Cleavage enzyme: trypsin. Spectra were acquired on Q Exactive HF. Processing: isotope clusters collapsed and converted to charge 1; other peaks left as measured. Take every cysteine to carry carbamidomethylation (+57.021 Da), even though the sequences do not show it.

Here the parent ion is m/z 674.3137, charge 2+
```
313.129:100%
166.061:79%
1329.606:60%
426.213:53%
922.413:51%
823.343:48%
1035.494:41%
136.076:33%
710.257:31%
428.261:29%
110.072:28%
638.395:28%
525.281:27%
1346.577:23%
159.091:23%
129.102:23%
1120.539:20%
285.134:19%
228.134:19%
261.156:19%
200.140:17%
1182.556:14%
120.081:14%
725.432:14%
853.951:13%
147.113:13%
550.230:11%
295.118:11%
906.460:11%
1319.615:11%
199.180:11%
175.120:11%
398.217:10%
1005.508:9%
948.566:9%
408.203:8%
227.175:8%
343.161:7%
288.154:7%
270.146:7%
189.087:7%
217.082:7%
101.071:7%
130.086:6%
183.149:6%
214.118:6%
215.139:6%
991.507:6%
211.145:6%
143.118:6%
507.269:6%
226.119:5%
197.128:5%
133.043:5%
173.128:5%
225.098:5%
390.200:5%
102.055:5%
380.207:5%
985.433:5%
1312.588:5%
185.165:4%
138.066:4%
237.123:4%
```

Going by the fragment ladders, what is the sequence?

The precursor m/z of 674.3137 at charge 2+ translates to a neutral mass of 1346.613 Da.

y ladder (C-terminus first), start = water + proton (19.018):
y1 147.113: +128.095 = K
y2 261.156: +114.043 = N
y3 390.200: +129.044 = E
y4 550.230: +160.030 = C(+57.02)
y5 710.257: +160.027 = C(+57.02)
y6 823.343: +113.086 = L/I
y7 922.413: +99.070 = V
y8 1035.494: +113.081 = L/I
y9 1182.556: +147.062 = F
Spacing between the final y ion and MH+: 165.06 = H with the terminal +27.99

b series, N-terminal end first, starting from the mass of a proton (1.007):
b1 166.061: +165.054 = H with the terminal +27.99
b2 313.129: +147.068 = F
b3 426.213: +113.084 = L/I
b4 525.281: +99.068 = V

Matched peptide: (+27.99)-HFLVICCENK. Calculated mass: 1346.611 Da. The ladders do not distinguish L from I.

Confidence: 90%
Fragment assignments:
- 313.129: b2
- 166.061: b1
- 426.213: b3
- 922.413: y7
- 823.343: y6
- 1035.494: y8
- 710.257: y5
- 110.072: imm. H
- 525.281: b4
- 129.102: y1-H2O
- 285.134: a2
- 261.156: y2
- 1182.556: y9
- 120.081: imm. F
- 147.113: y1
- 550.230: y4
- 295.118: b2-H2O
- 398.217: a3
- 408.203: b3-H2O
- 130.086: y1-NH3
- 507.269: b4-H2O
- 133.043: imm. C(cam)
- 390.200: y3
- 102.055: imm. E
- 138.066: a1